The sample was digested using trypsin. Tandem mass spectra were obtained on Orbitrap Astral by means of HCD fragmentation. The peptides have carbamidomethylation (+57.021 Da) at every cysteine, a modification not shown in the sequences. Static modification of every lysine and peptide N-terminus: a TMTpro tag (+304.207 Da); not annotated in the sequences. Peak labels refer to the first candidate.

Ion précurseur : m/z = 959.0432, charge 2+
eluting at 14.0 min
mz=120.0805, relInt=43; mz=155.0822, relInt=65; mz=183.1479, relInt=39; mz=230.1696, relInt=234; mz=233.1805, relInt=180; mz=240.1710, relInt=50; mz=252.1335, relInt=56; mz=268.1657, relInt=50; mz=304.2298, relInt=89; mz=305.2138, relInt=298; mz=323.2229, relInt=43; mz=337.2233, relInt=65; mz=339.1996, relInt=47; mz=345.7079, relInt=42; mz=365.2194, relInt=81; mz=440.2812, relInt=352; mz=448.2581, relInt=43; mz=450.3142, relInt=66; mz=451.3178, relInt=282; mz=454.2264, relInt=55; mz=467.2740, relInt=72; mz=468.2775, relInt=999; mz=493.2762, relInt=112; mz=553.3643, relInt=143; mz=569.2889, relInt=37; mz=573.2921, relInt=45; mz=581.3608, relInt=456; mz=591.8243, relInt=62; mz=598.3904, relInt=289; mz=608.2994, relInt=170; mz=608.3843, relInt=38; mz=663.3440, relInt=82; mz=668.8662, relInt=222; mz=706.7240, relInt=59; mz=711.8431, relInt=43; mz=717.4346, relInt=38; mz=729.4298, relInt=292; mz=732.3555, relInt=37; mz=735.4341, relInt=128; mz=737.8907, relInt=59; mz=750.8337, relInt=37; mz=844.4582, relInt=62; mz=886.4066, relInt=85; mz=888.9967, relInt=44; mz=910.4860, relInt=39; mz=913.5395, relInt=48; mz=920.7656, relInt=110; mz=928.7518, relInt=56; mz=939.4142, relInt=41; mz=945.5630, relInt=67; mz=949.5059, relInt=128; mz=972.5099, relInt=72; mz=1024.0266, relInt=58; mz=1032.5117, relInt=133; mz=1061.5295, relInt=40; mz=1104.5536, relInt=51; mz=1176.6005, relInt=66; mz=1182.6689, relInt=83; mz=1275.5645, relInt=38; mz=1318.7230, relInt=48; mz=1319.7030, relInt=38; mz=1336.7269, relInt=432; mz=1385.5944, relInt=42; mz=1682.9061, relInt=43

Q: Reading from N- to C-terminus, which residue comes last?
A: That is lysine (K).

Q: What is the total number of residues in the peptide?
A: Its length is 11 residues.

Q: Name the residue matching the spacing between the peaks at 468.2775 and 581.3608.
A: The difference is 113.0833, which corresponds to leucine or isoleucine (L/I), residue mass 113.0841.

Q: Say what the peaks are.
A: 451.3178 y1 | 598.3904 y2 | 729.4298 y3 | 844.4582 y4 | 972.5099 y5 | 1182.6689 y7 | 591.8243 y7²⁺ | 1336.7269 y9 | 668.8662 y9²⁺ | 468.2775 b1 | 581.3608 b2 | 735.4341 b4 | 945.5630 b6 | 1319.7030 b9 | 1318.7230 y9-H2O | 717.4346 b4-H2O | 440.2812 a1 | 553.3643 a2 | 155.0822 int. PG | 252.1335 int. PGP | 268.1657 int. LPG | 339.1996 int. PLQ | 365.2194 int. LPGP | 454.2264 int. PLQD | 493.2762 int. PGPLQ | 608.2994 int. PGPLQD | 120.0805 immonium F | 305.2138 intact tag

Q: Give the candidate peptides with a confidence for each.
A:
1) YLPGPLQDMFK	secure

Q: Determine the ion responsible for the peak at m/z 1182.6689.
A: The ion y7 gives the peak at m/z 1182.6689; it corresponds to the last 7 residues (PLQDMFK), charge 1+.

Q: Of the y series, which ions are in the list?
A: y1, y2, y3, y4, y5, y7 and y9.

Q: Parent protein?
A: Complexin-2 (CPLX2, Q6PUV4), residues 123 to 133.